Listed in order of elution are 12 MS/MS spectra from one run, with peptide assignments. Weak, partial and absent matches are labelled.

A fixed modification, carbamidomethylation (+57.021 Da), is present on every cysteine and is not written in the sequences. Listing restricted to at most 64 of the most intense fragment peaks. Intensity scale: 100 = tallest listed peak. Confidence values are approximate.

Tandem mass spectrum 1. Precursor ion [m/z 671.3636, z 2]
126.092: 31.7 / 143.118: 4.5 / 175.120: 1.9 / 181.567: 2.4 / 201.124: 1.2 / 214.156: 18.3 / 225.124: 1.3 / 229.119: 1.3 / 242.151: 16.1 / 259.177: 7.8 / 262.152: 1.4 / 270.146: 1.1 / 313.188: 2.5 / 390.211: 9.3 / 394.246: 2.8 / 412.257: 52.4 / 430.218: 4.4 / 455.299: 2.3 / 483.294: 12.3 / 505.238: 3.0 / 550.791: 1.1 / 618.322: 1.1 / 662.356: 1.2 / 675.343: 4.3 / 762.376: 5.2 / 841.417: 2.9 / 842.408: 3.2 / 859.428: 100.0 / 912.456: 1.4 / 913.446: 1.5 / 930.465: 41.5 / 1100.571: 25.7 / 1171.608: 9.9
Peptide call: K(+42.01)AK(+42.01)APSGLDQSR [90%]
Theoretical neutral mass: 1340.7048 Da; Mass error: +5.8 ppm; Protein: Fatty acid synthase subunit beta (FAS1, P07149); Residues: 395-406; Precursor neutral mass: 1340.713 Da
Fragment matches: [(175.12, "y1 +R"), (262.15, "y2 +S"), (390.21, "y3 +Q"), (505.24, "y4 +D"), (618.32, "y5 +L"), (675.34, "y6 +G"), (762.38, "y7 +S"), (859.43, "y8 +P"), (430.22, "y8++"), (930.47, "y9 +A"), (1100.57, "y10 +K(+42.01)"), (550.79, "y10++"), (1171.61, "y11 +A"), (242.15, "b2 +K(+42.01)A"), (412.26, "b3 +K(+42.01)"), (483.29, "b4 +A"), (841.42, "y8-H2O"), (842.41, "y8-NH3"), (912.46, "y9-H2O"), (913.45, "y9-NH3"), (225.12, "b2-NH3"), (394.25, "b3-H2O"), (143.12, "a1"), (214.16, "a2"), (455.30, "a4"), (662.36, "p-H2O++"), (201.12, "int. LD-CO"), (229.12, "int. LD"), (313.19, "int. AK(+42.01)A"), (126.09, "imm(K(ac)-NH3)")]

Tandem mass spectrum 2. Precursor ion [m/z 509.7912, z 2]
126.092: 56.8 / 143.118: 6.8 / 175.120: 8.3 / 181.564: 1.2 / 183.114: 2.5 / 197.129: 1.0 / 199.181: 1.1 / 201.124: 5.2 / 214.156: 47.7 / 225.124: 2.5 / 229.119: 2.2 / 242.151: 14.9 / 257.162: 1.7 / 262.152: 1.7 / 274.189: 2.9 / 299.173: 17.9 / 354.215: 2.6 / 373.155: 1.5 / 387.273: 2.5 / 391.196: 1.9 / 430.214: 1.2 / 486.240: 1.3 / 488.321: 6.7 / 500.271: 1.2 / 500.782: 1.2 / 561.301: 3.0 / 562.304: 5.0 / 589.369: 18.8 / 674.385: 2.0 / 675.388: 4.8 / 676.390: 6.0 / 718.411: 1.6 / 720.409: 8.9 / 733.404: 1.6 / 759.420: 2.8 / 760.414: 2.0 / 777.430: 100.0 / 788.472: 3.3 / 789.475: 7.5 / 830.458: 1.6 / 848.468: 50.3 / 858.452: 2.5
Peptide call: K(+42.01)AGMTTIVR [99%]
Theoretical neutral mass: 1017.5641 Da; Mass error: +3.7 ppm; Protein: Large ribosomal subunit protein uL3 (RPL3, P14126); Residues: 50-58; Precursor neutral mass: 1017.568 Da
Fragment matches: [(175.12, "y1 +R"), (274.19, "y2 +V"), (387.27, "y3 +I"), (488.32, "y4 +T"), (589.37, "y5 +T"), (720.41, "y6 +M"), (777.43, "y7 +G"), (848.47, "y8 +A"), (242.15, "b2 +K(+42.01)A"), (299.17, "b3 +G"), (430.21, "b4 +M"), (257.16, "y2-NH3"), (759.42, "y7-H2O"), (830.46, "y8-H2O"), (225.12, "b2-NH3"), (143.12, "a1"), (214.16, "a2"), (500.78, "p-H2O++"), (126.09, "imm(K(ac)-NH3)")]

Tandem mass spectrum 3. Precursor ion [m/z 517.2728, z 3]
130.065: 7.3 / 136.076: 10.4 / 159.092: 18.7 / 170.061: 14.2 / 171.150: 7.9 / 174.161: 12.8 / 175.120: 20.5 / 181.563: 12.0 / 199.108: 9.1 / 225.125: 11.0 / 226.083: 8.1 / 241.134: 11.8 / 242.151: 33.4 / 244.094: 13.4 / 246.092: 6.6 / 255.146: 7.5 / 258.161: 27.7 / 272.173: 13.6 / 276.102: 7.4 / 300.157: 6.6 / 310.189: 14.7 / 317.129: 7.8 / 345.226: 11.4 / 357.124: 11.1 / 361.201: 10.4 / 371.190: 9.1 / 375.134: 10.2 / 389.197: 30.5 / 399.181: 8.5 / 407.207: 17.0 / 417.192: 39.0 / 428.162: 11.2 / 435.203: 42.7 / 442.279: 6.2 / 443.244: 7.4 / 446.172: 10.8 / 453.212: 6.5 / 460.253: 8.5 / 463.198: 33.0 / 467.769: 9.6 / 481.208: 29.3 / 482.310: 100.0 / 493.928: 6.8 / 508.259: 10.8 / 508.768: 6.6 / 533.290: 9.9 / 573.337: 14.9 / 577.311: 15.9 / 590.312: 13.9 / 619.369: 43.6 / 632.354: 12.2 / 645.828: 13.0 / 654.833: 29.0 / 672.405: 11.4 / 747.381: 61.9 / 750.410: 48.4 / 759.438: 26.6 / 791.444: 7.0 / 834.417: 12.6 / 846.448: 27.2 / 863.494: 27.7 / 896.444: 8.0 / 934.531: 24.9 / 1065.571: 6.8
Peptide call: AK(+42.01)ENMAIMHPLPR [99%]
Theoretical neutral mass: 1548.7905 Da; Mass error: +3.9 ppm; Protein: Multifunctional protein URA2 (URA2, P07259); Residues: 2163-2175; Precursor neutral mass: 1548.797 Da
Fragment matches: [(175.12, "y1 +R"), (272.17, "y2 +P"), (482.31, "y4 +PL"), (619.37, "y5 +H"), (310.19, "y5++"), (750.41, "y6 +M"), (863.49, "y7 +I"), (934.53, "y8 +A"), (467.77, "y8++"), (1065.57, "y9 +M"), (533.29, "y9++"), (590.31, "y10++ +N"), (654.83, "y11++ +E"), (242.15, "b2 +AK(+42.01)"), (371.19, "b3 +E"), (255.15, "y2-NH3"), (645.83, "y11-H2O++"), (225.13, "b2-NH3"), (317.13, "int. NMA"), (357.12, "int. ENM-H2O"), (375.13, "int. ENM"), (446.17, "int. ENMA")]

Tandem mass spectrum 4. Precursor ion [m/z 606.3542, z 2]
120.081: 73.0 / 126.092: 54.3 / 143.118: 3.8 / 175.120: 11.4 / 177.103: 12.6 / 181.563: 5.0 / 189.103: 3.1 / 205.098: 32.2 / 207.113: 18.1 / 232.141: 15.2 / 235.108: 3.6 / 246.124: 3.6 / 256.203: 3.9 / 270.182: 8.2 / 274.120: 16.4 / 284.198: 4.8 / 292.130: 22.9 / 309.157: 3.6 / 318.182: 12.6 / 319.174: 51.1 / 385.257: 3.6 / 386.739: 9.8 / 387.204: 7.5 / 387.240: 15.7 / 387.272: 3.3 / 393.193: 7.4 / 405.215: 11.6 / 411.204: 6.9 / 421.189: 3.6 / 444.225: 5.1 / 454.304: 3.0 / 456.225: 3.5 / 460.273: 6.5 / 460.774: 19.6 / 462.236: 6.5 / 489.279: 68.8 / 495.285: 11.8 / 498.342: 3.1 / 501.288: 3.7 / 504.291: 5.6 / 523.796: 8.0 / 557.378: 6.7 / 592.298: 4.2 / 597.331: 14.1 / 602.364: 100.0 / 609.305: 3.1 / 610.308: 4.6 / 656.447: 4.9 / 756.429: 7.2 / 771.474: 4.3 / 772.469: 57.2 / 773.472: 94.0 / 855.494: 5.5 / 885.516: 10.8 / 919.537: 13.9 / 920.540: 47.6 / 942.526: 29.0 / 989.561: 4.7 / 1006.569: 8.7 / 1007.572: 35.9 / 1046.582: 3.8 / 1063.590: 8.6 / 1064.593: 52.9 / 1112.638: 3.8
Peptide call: VK(+42.01)SVEELPLR [75%]
Precursor neutral mass: 1210.694 Da
Fragment matches: [(175.12, "y1 +R"), (385.26, "y3 +PL"), (498.34, "y4 +L"), (756.43, "y6 +EE"), (855.49, "y7 +V"), (942.53, "y8 +S"), (1112.64, "y9 +K(+42.01)"), (270.18, "b2 +VK(+42.01)"), (126.09, "imm(K(ac)-NH3)"), (143.12, "imm(K(ac))")]

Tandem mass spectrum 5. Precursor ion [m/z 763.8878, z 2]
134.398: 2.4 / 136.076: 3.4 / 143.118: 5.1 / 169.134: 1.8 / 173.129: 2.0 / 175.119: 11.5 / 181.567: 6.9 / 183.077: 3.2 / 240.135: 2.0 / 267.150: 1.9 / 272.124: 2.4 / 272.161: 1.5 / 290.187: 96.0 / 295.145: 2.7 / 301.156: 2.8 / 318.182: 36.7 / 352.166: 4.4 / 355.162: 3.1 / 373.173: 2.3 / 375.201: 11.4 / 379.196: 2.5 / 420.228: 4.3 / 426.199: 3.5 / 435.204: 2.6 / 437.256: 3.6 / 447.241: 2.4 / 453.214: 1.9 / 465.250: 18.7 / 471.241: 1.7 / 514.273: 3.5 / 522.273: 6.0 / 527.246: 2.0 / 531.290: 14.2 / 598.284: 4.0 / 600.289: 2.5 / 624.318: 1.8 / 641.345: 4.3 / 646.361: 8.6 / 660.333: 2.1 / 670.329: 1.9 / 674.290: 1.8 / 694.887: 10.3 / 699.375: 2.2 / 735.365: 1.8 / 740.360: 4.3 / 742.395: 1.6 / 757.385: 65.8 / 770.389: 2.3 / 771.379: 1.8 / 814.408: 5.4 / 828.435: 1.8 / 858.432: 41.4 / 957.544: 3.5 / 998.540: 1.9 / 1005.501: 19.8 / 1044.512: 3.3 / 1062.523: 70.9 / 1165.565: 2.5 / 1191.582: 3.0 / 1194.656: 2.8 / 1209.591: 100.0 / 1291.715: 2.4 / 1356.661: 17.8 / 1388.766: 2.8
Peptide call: K(+42.01)FFGFTPEGVAER [99%]
Theoretical neutral mass: 1525.7565 Da; Mass error: +3.0 ppm; Protein: Transketolase 1 (TKL1, P23254); Residues: 647-659; Precursor neutral mass: 1525.761 Da
Fragment matches: [(175.12, "y1 +R"), (375.20, "y3 +AE"), (531.29, "y5 +GV"), (660.33, "y6 +E"), (757.39, "y7 +P"), (379.20, "y7++"), (858.43, "y8 +T"), (1005.50, "y9 +F"), (1062.52, "y10 +G"), (1209.59, "y11 +F"), (1356.66, "y12 +F"), (318.18, "b2 +K(+42.01)F"), (465.25, "b3 +F"), (522.27, "b4 +G"), (770.39, "b6 +FT"), (740.36, "y7-NH3"), (1044.51, "y10-H2O"), (1191.58, "y11-H2O"), (301.16, "b2-NH3"), (447.24, "b3-H2O"), (143.12, "a1"), (290.19, "a2"), (437.26, "a3"), (742.40, "a6"), (267.15, "int. FF-CO"), (295.15, "int. FF"), (352.17, "int. FFG"), (453.21, "int. FGFT")]

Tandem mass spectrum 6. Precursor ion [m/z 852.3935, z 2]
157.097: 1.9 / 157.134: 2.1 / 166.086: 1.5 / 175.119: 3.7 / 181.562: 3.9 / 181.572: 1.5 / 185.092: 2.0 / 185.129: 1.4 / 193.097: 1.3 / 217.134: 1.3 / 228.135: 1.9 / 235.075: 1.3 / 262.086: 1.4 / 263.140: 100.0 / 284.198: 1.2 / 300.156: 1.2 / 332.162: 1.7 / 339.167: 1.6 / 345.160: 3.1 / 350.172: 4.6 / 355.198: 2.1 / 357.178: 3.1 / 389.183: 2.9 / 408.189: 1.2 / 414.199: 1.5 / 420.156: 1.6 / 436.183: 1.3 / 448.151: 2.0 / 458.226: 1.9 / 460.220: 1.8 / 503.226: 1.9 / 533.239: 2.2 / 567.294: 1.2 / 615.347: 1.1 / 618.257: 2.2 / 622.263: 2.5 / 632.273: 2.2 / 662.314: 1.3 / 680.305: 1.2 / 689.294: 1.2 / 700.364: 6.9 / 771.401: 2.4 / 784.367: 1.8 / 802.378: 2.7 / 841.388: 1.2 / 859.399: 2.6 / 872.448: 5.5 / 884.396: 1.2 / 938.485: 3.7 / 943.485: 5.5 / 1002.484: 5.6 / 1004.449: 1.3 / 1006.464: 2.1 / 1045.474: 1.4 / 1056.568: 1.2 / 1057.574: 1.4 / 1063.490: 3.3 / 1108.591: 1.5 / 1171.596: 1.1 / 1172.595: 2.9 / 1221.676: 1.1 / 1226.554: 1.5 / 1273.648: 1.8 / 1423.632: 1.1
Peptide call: ALCTGEK(+42.01)GFGYAGSPF [99%]
Theoretical neutral mass: 1702.7661 Da; Mass error: +3.7 ppm; Protein: Peptidyl-prolyl cis-trans isomerase (CPR1, P14832); Residues: 36-51; Precursor neutral mass: 1702.772 Da
Fragment matches: [(166.09, "y1 +F"), (263.14, "y2 +P"), (350.17, "y3 +S"), (185.13, "b2 +AL"), (345.16, "b3 +C"), (503.23, "b5 +TG"), (632.27, "b6 +E"), (802.38, "b7 +K(+42.01)"), (859.40, "b8 +G"), (1006.46, "b9 +F"), (1063.49, "b10 +G"), (1226.55, "b11 +Y"), (332.16, "y3-H2O"), (389.18, "y4-H2O"), (460.22, "y5-H2O"), (884.40, "y9-H2O"), (784.37, "b7-H2O"), (841.39, "b8-H2O"), (1045.47, "b10-H2O"), (1423.63, "b14-H2O"), (157.13, "a2"), (157.10, "int. SP-CO"), (185.09, "int. SP"), (228.14, "int. K(+42.01)G"), (262.09, "int. CT"), (300.16, "int. EK(+42.01)"), (339.17, "int. GEK(+42.01)-H2O"), (357.18, "int. GEK(+42.01)"), (414.20, "int. GEK(+42.01)G"), (448.15, "int. CTGE"), (458.23, "int. TGEK(+42.01)")]

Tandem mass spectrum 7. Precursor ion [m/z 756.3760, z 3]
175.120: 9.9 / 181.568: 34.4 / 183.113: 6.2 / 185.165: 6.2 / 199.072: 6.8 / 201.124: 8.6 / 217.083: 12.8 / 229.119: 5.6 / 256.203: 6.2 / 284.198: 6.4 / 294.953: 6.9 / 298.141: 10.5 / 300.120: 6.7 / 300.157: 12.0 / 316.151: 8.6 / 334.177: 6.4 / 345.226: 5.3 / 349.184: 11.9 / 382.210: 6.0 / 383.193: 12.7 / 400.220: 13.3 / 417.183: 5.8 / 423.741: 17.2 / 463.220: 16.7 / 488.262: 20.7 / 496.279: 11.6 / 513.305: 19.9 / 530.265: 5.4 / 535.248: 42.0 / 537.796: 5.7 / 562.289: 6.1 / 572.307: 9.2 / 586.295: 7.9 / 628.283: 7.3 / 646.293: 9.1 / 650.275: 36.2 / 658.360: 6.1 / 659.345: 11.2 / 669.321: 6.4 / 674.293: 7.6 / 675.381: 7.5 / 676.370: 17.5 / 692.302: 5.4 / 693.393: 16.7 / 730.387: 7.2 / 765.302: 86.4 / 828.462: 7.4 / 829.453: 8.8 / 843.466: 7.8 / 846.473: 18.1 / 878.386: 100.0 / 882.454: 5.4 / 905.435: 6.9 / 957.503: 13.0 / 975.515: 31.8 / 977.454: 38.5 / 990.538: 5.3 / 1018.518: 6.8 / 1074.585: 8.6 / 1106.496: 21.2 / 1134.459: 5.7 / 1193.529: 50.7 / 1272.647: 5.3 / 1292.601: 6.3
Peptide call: QTK(+42.01)IYK(+42.01)EVSEVIDDGESSR [85%]
Theoretical neutral mass: 2266.0965 Da; Mass error: +4.3 ppm; Protein: Mitochondrial import inner membrane translocase subunit TIM44 (TIM44, Q01852); Residues: 152-170; Precursor neutral mass: 2266.106 Da
Fragment matches: [(175.12, "y1 +R"), (349.18, "y3 +SS"), (535.25, "y5 +GE"), (650.28, "y6 +D"), (765.30, "y7 +D"), (878.39, "y8 +I"), (977.45, "y9 +V"), (1106.50, "y10 +E"), (1193.53, "y11 +S"), (1292.60, "y12 +V"), (400.22, "b3 +QTK(+42.01)"), (513.31, "b4 +I"), (676.37, "b5 +Y"), (846.47, "b6 +K(+42.01)"), (423.74, "b6++"), (975.52, "b7 +E"), (488.26, "b7++"), (1074.59, "b8 +V"), (537.80, "b8++"), (382.21, "b3-H2O"), (383.19, "b3-NH3"), (496.28, "b4-NH3"), (658.36, "b5-H2O"), (659.35, "b5-NH3"), (828.46, "b6-H2O"), (829.45, "b6-NH3"), (957.50, "b7-H2O"), (572.31, "b9-H2O++"), (1272.65, "b10-H2O"), (199.07, "int. SE-H2O"), (201.12, "int. EV-CO"), (217.08, "int. SE"), (229.12, "int. EV"), (256.20, "int. K(+42.01)I-CO"), (284.20, "int. K(+42.01)I"), (298.14, "int. EVS-H2O"), (300.16, "int. K(+42.01)E"), (316.15, "int. EVS"), (334.18, "int. YK(+42.01)"), (463.22, "int. YK(+42.01)E"), (562.29, "int. YK(+42.01)EV")]

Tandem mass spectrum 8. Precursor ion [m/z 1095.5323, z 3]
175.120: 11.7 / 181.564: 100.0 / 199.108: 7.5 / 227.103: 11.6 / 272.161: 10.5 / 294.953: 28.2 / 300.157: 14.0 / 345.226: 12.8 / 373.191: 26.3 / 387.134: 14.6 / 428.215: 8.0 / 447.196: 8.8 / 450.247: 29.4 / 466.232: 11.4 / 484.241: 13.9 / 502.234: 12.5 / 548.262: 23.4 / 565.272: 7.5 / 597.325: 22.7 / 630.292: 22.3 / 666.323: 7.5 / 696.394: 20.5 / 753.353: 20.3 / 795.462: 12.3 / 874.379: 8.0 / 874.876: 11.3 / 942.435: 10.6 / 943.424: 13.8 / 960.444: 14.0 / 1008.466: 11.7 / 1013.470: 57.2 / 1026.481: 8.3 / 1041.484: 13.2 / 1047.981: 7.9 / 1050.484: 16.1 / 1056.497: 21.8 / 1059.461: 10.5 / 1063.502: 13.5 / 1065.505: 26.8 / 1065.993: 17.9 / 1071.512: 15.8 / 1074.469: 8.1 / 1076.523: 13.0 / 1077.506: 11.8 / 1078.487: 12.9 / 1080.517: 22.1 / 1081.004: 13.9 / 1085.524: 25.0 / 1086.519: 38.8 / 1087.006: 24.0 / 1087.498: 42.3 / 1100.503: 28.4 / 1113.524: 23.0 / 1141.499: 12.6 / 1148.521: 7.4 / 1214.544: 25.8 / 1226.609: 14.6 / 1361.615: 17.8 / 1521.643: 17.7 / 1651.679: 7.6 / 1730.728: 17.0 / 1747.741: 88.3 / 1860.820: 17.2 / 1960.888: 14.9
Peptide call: AMK(+42.01)EQPDTK(+42.01)LVVLPECFNSPYSTDQFR [90%]
Theoretical neutral mass: 3283.5530 Da; Mass error: +6.7 ppm; Protein: Omega-amidase NIT3 (NIT3, P49954); Residues: 39-65; Precursor neutral mass: 3283.575 Da
Fragment matches: [(175.12, "y1 +R"), (450.25, "y3 +QF"), (565.27, "y4 +D"), (666.32, "y5 +T"), (753.35, "y6 +S"), (1013.47, "y8 +PY"), (1100.50, "y9 +S"), (1214.54, "y10 +N"), (1361.62, "y11 +F"), (1521.64, "y12 +C"), (1747.74, "y14 +PE"), (874.38, "y14++"), (1860.82, "y15 +L"), (1086.52, "y18++ +LVV"), (373.19, "b3 +AMK(+42.01)"), (502.23, "b4 +E"), (630.29, "b5 +Q"), (943.42, "b8 +PDT"), (1113.52, "b9 +K(+42.01)"), (1226.61, "b10 +L"), (1730.73, "y14-NH3"), (548.26, "b9-H2O++"), (1085.52, "a9"), (199.11, "int. PE-CO"), (227.10, "int. PE"), (272.16, "int. TK(+42.01)"), (300.16, "int. K(+42.01)E"), (387.13, "int. PEC"), (428.22, "int. K(+42.01)EQ"), (484.24, "int. PDTK(+42.01)"), (597.33, "int. PDTK(+42.01)L"), (696.39, "int. PDTK(+42.01)LV"), (874.88, "y14++ M+1")]

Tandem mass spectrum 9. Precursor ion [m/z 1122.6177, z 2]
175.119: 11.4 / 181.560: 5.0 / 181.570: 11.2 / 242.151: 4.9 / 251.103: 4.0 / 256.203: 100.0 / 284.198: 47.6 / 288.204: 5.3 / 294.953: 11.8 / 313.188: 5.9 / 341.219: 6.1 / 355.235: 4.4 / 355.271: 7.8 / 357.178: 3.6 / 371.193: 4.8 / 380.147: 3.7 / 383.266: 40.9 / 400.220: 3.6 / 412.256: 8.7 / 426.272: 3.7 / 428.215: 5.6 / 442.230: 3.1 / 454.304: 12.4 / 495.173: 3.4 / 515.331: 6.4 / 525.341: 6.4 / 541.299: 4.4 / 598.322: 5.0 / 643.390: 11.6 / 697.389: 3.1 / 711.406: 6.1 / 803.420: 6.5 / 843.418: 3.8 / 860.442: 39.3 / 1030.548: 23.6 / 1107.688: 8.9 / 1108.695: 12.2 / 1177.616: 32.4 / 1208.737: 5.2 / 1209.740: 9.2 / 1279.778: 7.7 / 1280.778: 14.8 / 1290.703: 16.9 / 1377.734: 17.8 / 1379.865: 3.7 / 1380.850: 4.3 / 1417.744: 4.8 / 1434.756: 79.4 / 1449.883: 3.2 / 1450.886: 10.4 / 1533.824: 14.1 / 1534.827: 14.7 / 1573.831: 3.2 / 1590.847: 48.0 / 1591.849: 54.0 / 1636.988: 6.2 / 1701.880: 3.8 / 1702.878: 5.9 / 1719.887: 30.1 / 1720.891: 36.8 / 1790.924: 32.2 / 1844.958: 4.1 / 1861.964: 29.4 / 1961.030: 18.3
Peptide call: K(+42.01)IVAAEGVGSLFK(+42.01)GCGANILR [90%]
Theoretical neutral mass: 2243.2096 Da; Mass error: +5.0 ppm; Protein: ADP,ATP carrier protein 2 (PET9, P18239); Residues: 274-294; Precursor neutral mass: 2243.221 Da
Fragment matches: [(175.12, "y1 +R"), (288.20, "y2 +L"), (515.33, "y4 +NI"), (643.39, "y6 +GA"), (803.42, "y7 +C"), (860.44, "y8 +G"), (1030.55, "y9 +K(+42.01)"), (1177.62, "y10 +F"), (1290.70, "y11 +L"), (1377.73, "y12 +S"), (1434.76, "y13 +G"), (1533.82, "y14 +V"), (1590.85, "y15 +G"), (1719.89, "y16 +E"), (1790.92, "y17 +A"), (1861.96, "y18 +A"), (1961.03, "y19 +V"), (284.20, "b2 +K(+42.01)I"), (383.27, "b3 +V"), (454.30, "b4 +A"), (525.34, "b5 +A"), (711.41, "b7 +EG"), (843.42, "y8-NH3"), (1573.83, "y15-NH3"), (1701.88, "y16-H2O"), (256.20, "a2"), (355.27, "a3"), (242.15, "int. VAA"), (341.22, "int. NIL"), (355.24, "int. IVAA"), (357.18, "int. AEGV"), (371.19, "int. VAAE"), (412.26, "int. ANIL"), (1534.83, "y14 M+1"), (1591.85, "y15 M+1"), (1702.88, "y16-H2O M+1"), (1720.89, "y16 M+1")]

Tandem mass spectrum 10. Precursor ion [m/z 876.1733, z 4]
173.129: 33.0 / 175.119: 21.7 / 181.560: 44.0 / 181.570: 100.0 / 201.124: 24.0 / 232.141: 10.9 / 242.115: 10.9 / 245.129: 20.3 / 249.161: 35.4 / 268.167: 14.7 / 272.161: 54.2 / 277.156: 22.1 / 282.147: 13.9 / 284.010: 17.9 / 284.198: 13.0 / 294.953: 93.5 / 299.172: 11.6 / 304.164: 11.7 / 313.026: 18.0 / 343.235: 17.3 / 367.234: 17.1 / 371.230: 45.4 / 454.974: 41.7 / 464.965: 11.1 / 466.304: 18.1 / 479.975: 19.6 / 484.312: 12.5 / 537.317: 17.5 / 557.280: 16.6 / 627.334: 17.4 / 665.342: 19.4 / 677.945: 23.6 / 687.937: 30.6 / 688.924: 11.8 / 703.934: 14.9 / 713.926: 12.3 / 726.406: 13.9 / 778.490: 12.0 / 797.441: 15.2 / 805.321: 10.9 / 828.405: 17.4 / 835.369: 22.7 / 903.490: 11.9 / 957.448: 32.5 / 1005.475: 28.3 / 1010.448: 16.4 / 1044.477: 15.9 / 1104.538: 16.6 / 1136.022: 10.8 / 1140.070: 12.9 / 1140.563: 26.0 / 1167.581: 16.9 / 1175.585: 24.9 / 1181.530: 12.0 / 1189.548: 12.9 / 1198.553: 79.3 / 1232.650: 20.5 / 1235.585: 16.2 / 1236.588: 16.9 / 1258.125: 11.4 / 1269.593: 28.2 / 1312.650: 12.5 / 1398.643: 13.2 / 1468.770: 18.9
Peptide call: K(+42.01)DIEVVAVNDPFISNDYAAYMVK(+42.01)YDSTHGR [40%]
Precursor neutral mass: 3500.664 Da
Fragment matches: [(175.12, "y1 +R"), (232.14, "y2 +G"), (557.28, "y5 +STH"), (835.37, "y7 +YD"), (1005.48, "y8 +K(+42.01)"), (1104.54, "y9 +V"), (1235.59, "y10 +M"), (1398.64, "y11 +Y"), (1010.45, "y17++"), (627.33, "b5"), (726.41, "b6 +V"), (797.44, "b7 +A"), (371.23, "a3"), (1236.59, "y10 M+1")]

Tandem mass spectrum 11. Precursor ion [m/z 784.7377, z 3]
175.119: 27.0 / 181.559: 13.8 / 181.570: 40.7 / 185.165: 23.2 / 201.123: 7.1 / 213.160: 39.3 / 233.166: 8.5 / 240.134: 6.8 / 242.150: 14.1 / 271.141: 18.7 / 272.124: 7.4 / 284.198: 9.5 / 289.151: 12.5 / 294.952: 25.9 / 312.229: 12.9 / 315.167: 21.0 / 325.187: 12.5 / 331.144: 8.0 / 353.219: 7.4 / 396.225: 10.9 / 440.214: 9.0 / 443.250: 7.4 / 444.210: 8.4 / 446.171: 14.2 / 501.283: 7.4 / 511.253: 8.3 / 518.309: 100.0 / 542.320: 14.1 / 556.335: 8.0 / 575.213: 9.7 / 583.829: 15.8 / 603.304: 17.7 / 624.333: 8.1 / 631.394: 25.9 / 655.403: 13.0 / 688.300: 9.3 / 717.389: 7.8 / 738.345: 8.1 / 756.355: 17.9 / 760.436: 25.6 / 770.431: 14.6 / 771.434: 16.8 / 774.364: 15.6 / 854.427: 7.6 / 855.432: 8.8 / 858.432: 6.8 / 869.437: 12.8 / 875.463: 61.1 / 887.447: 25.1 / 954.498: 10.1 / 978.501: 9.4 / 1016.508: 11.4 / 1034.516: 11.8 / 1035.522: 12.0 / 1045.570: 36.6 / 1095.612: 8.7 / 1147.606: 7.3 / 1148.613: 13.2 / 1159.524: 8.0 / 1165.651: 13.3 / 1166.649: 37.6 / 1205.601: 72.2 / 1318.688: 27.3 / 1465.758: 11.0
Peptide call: SGK(+42.01)EGSSVLFICK(+42.01)DELPFVR [90%]
Theoretical neutral mass: 2351.1831 Da; Mass error: +3.5 ppm; Protein: ATP-dependent RNA helicase MSS116, mitochondrial (MSS116, P15424); Residues: 470-489; Precursor neutral mass: 2351.191 Da
Fragment matches: [(175.12, "y1 +R"), (518.31, "y4 +PFV"), (631.39, "y5 +L"), (760.44, "y6 +E"), (875.46, "y7 +D"), (1045.57, "y8 +K(+42.01)"), (1205.60, "y9 +C"), (603.30, "y9++"), (1318.69, "y10 +I"), (1465.76, "y11 +F"), (315.17, "b3 +SGK(+42.01)"), (444.21, "b4 +E"), (774.36, "b8"), (887.45, "b9 +L"), (1034.52, "b10 +F"), (1147.61, "b11 +I"), (501.28, "y4-NH3"), (858.43, "y7-NH3"), (756.36, "b8-H2O"), (869.44, "b9-H2O"), (1016.51, "b10-H2O"), (185.17, "int. VL-CO"), (213.16, "int. VL"), (331.14, "int. CK(+42.01)"), (446.17, "int. CK(+42.01)D"), (575.21, "int. CK(+42.01)DE"), (1035.52, "b10 M+1")]

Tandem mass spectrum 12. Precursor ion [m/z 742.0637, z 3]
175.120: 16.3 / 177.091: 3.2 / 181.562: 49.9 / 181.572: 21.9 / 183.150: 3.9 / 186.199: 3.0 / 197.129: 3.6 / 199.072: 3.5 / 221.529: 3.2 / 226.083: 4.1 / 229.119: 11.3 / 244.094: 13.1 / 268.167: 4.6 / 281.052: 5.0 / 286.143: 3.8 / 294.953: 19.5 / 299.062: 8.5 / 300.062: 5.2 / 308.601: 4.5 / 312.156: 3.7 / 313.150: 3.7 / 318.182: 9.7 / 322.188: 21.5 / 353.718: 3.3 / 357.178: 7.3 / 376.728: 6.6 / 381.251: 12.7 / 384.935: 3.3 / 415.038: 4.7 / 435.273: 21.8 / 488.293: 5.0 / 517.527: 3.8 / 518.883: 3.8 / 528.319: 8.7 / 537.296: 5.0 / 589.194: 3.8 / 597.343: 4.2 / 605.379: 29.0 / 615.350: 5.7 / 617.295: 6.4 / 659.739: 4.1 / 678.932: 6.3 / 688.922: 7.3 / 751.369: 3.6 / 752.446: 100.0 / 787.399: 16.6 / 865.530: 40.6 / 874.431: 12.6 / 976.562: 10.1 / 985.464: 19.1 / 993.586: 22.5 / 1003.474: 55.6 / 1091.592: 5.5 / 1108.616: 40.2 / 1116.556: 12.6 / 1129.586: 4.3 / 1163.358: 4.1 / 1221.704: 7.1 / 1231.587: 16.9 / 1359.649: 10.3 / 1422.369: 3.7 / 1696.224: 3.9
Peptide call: no reliable match
Precursor neutral mass: 2223.169 Da

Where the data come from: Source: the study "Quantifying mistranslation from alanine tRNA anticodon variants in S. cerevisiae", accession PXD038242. The sample analysed here came from Saccharomyces cerevisiae. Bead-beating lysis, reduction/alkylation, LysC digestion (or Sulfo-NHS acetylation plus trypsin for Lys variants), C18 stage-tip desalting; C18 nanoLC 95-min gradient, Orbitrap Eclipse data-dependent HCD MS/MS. Sample details: material: cells; medium: medium lacking leucine and uracil. Digestion was done with trypsin. The mass spectrometer used was Orbitrap Eclipse, with HCD as the fragmentation method.